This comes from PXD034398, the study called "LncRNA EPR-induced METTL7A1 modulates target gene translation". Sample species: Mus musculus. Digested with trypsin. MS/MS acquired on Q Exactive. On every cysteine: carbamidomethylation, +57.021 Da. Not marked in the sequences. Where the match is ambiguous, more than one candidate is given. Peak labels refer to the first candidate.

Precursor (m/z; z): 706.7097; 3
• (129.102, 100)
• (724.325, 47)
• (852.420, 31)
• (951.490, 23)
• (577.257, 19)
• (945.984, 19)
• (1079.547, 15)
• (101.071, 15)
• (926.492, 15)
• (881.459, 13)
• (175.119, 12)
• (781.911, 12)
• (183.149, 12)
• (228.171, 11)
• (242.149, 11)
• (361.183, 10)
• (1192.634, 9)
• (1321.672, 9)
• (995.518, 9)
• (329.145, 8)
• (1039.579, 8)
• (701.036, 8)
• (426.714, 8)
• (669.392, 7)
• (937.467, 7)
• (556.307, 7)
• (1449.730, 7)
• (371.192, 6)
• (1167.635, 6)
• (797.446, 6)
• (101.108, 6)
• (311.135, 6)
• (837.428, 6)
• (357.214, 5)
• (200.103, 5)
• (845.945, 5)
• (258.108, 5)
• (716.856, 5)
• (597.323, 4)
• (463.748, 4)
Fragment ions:
175.119  y1 +R
361.183  y3 +GE
577.257  y5 +SE
724.325  y6 +F
852.420  y7 +K
426.714  y7++
951.490  y8 +V
1079.547  y9 +Q
1192.634  y10 +L
1321.672  y11 +E
1449.730  y12 +Q
781.911  y13++ +L
845.945  y14++ +Q
881.459  y15++ +A
945.984  y16++ +E
995.518  y17++ +V
228.171  b2 +KV
357.214  b3 +E
556.307  b5 +AQ
669.392  b6 +L
797.446  b7 +Q
926.492  b8 +E
463.748  b8++
1039.579  b9 +L
1167.635  b10 +Q
716.856  y12-NH3++
837.428  y14-NH3++
937.467  y16-NH3++
101.108  a1
701.036  precursor-NH3+++
200.103  int AQ
242.149  int QL
258.108  int QE
311.135  int EAQ-H2O
329.145  int EAQ
371.192  int LQE
101.071  imm Q
ID: KVEAQLQELQVKFSEGER (prob. 99%)
Source protein: Myosin-9 (Myh9, Q8VDD5) | Precursor neutral mass: 2117.107 Da